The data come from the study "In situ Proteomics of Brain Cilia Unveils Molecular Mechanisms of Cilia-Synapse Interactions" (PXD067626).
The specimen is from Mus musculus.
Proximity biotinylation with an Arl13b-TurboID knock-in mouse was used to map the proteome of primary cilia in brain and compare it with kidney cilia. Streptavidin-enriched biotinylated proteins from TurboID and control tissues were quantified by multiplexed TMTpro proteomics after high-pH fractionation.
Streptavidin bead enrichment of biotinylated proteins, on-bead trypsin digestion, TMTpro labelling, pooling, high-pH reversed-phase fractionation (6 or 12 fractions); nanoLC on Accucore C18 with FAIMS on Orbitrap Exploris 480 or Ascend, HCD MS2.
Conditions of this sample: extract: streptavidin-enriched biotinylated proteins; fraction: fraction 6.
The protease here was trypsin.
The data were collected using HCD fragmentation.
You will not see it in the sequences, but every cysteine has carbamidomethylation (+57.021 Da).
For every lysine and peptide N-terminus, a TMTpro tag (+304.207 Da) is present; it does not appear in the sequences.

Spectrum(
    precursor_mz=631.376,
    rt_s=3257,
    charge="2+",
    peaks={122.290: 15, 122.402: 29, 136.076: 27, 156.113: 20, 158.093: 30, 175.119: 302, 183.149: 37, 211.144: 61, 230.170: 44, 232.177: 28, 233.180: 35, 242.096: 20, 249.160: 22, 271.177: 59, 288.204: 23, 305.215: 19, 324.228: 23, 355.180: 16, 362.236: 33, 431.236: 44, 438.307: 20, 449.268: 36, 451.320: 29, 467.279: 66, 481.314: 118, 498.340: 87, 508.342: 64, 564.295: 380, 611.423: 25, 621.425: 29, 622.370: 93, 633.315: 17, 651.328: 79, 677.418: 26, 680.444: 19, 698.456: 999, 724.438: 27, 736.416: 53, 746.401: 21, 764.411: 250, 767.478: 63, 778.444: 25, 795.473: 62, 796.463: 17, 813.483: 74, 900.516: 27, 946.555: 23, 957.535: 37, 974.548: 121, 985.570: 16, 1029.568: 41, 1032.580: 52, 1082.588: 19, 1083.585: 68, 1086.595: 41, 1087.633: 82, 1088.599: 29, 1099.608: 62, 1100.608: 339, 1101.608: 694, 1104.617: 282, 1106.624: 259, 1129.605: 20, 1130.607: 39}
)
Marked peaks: 698.456 is y6; 564.295 is b3; 175.119 is y1; 764.411 is b5; 974.548 is b7; 481.314 is y4-NH3; 622.370 is parent-H2O++; 498.340 is y4; 1087.633 is b8; 651.328 is b4; 813.483 is y7; 795.473 is y7-H2O; 211.144 is int. LP; 271.177 is y2-NH3; 736.416 is a5; 183.149 is int. LP-CO; 449.268 is b2; 362.236 is b1; 158.093 is y1-NH3; 900.516 is y8; 611.423 is y5; 324.228 is int. LPL; 946.555 is a7; 288.204 is y2; 746.401 is b5-H2O; 305.215 is intact tag; 680.444 is y6-H2O; 633.315 is b4-H2O; 796.463 is y7-NH3
Suggested sequence: GSN(+0.98)SLPLLR (0.99)
Modified residues: deamidation on N3 | Elemental formula: C49[13C]7H97N13[15N]2O17 | Cleavages seen: 7 of 8 | From protein: Transmembrane protein 33 (Tmem33, Q9CR67)